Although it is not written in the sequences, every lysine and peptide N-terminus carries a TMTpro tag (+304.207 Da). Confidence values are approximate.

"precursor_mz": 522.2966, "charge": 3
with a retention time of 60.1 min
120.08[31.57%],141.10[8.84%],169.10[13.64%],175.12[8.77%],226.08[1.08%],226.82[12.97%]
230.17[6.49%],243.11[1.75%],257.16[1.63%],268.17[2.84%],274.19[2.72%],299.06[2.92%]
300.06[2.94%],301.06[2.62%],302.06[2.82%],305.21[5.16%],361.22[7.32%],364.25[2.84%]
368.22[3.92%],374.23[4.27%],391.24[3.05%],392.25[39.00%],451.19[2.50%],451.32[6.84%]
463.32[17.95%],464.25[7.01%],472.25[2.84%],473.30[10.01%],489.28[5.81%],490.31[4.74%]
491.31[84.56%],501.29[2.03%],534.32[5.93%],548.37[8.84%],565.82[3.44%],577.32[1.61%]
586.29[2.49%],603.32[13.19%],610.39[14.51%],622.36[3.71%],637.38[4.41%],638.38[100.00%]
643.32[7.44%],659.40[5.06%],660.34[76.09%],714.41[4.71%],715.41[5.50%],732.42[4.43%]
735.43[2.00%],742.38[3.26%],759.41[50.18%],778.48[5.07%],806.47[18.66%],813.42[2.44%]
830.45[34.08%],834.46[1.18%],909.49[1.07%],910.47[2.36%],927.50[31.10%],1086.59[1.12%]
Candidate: SVFPAVGNQSVR (confidence 0.99)
Modified residues: only the fixed ones; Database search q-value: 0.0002; Protein: PLD phosphodiesterase domain-containing protein (Bd3603, Q6MHE6); Location: 461-472; Taxon: Bdellovibrio bacteriovorus; Observed mass: 1563.868 Da
Fragment assignments: Imm-F = 120.08 | internal PA-CO = 141.10 | internal PA = 169.10 | y1 = 175.12 | internal NQ = 243.11 | y2-NH3 = 257.16 | internal PAV = 268.17 | y2 = 274.19 | intact tag = 305.21 | y3 = 361.22 | a1 = 364.25 | b1 = 392.25 | a2 = 463.32 | y9^2 = 464.25 | y4-NH3 = 472.25 | b2-H2O = 473.30 | y4 = 489.28 | b2 = 491.31 | y5-NH3 = 586.29 | y5 = 603.32 | a3 = 610.39 | b3 = 638.38 | y6-NH3 = 643.32 | y6 = 660.34 | b4 = 735.43 | y7-NH3 = 742.38 | y7 = 759.41 | a5 = 778.48 | b5 = 806.47 | y8-NH3 = 813.42 | y8 = 830.45 | y9-H2O = 909.49 | y9-NH3 = 910.47 | y9 = 927.50

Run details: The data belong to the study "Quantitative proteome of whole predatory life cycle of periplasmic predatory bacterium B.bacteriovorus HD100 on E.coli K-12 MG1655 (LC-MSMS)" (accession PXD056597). Sample organism: Bdellovibrio bacteriovorus HD100. Protease: trypsin. MS used: Orbitrap Fusion Lumos.